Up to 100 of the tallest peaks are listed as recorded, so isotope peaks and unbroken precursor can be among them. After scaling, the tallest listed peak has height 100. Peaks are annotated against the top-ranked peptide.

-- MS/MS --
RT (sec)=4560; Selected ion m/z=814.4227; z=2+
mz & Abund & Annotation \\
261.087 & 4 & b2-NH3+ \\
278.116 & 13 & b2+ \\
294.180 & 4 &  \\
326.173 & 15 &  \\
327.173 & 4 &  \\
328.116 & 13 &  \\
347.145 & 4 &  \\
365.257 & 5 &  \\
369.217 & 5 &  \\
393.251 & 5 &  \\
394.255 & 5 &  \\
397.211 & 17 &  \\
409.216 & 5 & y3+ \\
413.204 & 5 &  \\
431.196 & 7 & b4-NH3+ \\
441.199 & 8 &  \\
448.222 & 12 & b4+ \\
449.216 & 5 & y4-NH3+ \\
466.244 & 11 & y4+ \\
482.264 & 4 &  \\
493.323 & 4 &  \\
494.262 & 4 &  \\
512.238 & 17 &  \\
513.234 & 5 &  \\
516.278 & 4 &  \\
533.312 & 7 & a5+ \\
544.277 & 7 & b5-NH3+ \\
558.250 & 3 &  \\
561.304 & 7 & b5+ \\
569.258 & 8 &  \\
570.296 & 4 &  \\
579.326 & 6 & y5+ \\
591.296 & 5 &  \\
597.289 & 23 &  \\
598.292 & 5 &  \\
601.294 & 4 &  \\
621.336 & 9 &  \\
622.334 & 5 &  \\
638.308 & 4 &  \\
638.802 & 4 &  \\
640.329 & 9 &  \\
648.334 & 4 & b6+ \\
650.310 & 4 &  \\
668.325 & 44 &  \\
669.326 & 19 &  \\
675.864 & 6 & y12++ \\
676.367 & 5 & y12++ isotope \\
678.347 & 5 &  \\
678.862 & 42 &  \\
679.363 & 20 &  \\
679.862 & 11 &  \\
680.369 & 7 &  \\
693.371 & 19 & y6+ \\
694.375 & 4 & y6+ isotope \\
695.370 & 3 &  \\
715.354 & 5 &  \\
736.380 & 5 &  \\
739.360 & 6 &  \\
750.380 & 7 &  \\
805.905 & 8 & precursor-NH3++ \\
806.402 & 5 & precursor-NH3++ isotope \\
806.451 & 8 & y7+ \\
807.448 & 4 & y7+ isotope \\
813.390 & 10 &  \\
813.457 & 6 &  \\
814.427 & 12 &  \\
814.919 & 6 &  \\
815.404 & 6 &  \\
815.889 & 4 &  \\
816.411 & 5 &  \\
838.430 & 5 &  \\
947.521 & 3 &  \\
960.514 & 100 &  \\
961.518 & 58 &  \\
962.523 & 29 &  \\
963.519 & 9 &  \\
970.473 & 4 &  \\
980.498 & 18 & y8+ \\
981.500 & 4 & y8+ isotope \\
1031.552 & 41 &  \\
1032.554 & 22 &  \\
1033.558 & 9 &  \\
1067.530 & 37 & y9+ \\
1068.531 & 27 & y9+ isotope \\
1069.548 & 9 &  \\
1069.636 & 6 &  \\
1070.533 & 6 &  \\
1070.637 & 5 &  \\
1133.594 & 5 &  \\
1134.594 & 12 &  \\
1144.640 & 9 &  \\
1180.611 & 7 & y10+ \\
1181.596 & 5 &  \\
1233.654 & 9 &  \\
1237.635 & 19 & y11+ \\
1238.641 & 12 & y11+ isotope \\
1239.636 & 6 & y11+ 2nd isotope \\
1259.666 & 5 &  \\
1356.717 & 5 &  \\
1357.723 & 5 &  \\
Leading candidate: YNLGISC(pam)INLGAYR
P(correct): 0.99
Calculated mass: 1626.8188 Da; Mass error: +7.4 ppm; Explained intensity: 26%; Protein's organism: Homo sapiens; Measured neutral mass: 1626.831 Da

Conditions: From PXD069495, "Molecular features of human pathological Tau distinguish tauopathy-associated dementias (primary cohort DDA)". The sample comes from Homo sapiens. Enzyme: trypsin. Mass spectrometer: timsTOF Pro.